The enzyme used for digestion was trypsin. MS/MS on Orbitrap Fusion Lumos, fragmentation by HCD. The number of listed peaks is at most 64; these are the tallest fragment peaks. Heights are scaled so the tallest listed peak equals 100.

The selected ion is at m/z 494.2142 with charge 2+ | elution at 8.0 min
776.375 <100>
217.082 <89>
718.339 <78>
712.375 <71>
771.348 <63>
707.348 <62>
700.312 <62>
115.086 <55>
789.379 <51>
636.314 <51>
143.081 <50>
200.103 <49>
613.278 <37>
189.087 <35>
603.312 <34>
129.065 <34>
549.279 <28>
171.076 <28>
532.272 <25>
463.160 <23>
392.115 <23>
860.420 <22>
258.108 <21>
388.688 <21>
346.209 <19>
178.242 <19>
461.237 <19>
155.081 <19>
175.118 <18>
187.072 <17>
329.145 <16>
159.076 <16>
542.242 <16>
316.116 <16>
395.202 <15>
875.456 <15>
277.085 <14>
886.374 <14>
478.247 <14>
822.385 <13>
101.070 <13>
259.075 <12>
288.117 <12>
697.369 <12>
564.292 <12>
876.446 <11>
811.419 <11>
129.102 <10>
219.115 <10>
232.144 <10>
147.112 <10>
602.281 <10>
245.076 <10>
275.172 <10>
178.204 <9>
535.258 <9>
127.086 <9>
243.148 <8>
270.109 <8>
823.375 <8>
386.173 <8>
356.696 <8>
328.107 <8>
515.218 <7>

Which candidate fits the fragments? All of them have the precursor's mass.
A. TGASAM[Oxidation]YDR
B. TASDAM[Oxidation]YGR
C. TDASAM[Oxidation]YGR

TDASAM[Oxidation]YGR, choice C.

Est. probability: 0.99
Labelled peaks: 175.118 y(1) | 189.087 a(2) | 217.082 b(2) | 232.144 y(2) | 270.109 b(3)-H2O | 288.117 b(3) | 386.173 y(7) 2+ | 395.202 y(3) | 542.242 y(4) | 549.279 y(5)-CH4SO | 613.278 y(5) | 636.314 y(6)-CH4SO | 700.312 y(6) | 707.348 y(7)-CH4SO | 771.348 y(7) | 886.374 y(8)